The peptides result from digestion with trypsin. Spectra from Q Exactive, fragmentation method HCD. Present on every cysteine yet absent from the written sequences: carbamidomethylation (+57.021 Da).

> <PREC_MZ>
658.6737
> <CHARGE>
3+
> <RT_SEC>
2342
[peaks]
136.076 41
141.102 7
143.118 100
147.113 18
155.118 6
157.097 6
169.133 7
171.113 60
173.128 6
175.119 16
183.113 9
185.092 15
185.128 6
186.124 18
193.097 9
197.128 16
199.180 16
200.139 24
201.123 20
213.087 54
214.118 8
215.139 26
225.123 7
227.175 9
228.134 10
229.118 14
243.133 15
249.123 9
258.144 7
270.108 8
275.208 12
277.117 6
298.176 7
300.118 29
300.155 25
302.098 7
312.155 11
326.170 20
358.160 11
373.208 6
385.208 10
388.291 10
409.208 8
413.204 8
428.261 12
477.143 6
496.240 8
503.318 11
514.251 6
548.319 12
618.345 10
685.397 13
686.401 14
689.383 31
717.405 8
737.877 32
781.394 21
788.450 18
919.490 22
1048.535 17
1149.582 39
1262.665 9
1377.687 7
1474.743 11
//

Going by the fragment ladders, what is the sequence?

The precursor ion (m/z 658.6737, charge 3+) has a neutral mass of 1972.999 Da.

The y series goes from the C-terminus, and its starting value is water plus a proton (19.018):
y1 147.113: +128.095 = K
y2 275.208: +128.095 = K
y3 388.291: +113.083 = L/I
y4 503.318: +115.027 = D
y5 618.345: +115.027 = D
y6 689.383: +71.038 = A
y7 788.450: +99.067 = V
y8 919.490: +131.040 = M
y9 1048.535: +129.045 = maybe E
y10 1149.582: +101.047 = T
y11 1262.665: +113.083 = L/I
y12 1377.687: +115.022 = D
y13 1474.743: +97.056 = P
MH+ minus the last y ion: 499.26 = a gap, not read here

We read the b series from the N-terminus, starting from a proton (1.007):
b2 171.113: +170.106 = a gap (could be A + V, or G + L/I, in either order)
b3 300.155: +129.042 = E

Given the precursor mass, the b ion at 300.155 and the y ion at 1474.743 break bonds that are 200.12 apart: a gap (could be L/I + S, or T + V, in either order)

Result: [170.106 Da]E[200.12 Da]PDLT[129.045 Da]MVADDLKK, incomplete where a mass is shown. L = Leu or Ile.

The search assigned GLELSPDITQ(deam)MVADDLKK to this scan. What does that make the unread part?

Gap 170.106 -> GL (170.106)
Gap 200.12 -> LS (200.116)
Gap 129.045 -> Q(deam) (129.043)
Total: 1973.003 Da calculated, 1972.999 Da from the precursor.

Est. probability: 0.99
Annotation: 143.118 a2 | 171.113 b2 | 213.087 internal PD | 1149.582 y10 | 737.877 y13^2 | 689.383 y6 | 300.118 internal SPD | 215.139 internal IT | 300.155 b3 | 919.490 y8 | 781.394 y14^2 | 201.123 internal LS | 326.170 internal PDI | 788.450 y7 | 147.113 y1 | 1048.535 y9 | 197.128 internal IT-H2O | 185.092 internal SP | 243.133 internal LE | 229.118 internal DI | 275.208 y2 | 503.318 y4 | 1474.743 y13 | 618.345 y5 | 388.291 y3 | 183.113 internal LS-H2O | 1262.665 y11 | 413.204 internal LSPD | 302.098 internal ADD | 225.123 internal LE-H2O | 298.176 internal LSP | 1377.687 y12 | 173.128 internal LS-CO | 157.097 internal SP-CO